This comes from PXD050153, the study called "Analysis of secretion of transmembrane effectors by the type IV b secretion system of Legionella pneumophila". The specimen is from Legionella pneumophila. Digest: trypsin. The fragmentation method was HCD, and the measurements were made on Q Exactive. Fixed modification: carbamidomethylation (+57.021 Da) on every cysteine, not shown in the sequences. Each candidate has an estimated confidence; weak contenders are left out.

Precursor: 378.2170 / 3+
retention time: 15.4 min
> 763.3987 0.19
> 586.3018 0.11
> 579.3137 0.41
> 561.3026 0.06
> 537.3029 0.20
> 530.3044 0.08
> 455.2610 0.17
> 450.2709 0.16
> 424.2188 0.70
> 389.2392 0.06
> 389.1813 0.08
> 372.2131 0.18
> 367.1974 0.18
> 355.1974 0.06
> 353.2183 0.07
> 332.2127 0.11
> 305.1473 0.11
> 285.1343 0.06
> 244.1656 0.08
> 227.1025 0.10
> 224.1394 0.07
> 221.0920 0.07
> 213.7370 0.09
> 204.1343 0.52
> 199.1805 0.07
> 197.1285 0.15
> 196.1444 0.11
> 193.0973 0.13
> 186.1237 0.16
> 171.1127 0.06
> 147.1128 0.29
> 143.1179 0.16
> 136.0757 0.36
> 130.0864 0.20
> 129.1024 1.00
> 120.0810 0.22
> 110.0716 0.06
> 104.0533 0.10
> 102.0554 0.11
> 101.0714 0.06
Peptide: QIKPELGYGK
Estimated probability: 99%
Modifications: none | Calculated monoisotopic mass: 1131.6288 Da | Explained intensity: 76% | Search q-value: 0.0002 | Observed mass: 1131.629 Da | Residues the ladder does not order: Q1-K3, P4-E5
Marked peaks: 129.1024: y1-H2O | 424.2188: y4 | 204.1343: y2 | 579.3137: b5-NH3 | 136.0757: Imm-Y | 147.1128: y1 | 130.0864: y1-NH3 | 537.3029: y5 | 763.3987: y7 | 372.2131: precursor-H2O+++ | 367.1974: y3 | 143.1179: int LG-CO | 186.1237: y2-H2O | 450.2709: b4-NH3 | 193.0973: int GY-CO | 102.0554: Imm-E | 227.1025: int PE | 353.2183: b3-NH3 | 221.0920: int GY | 224.1394: b2-H2O | 171.1127: int LG | 355.1974: int KPE | 101.0714: a1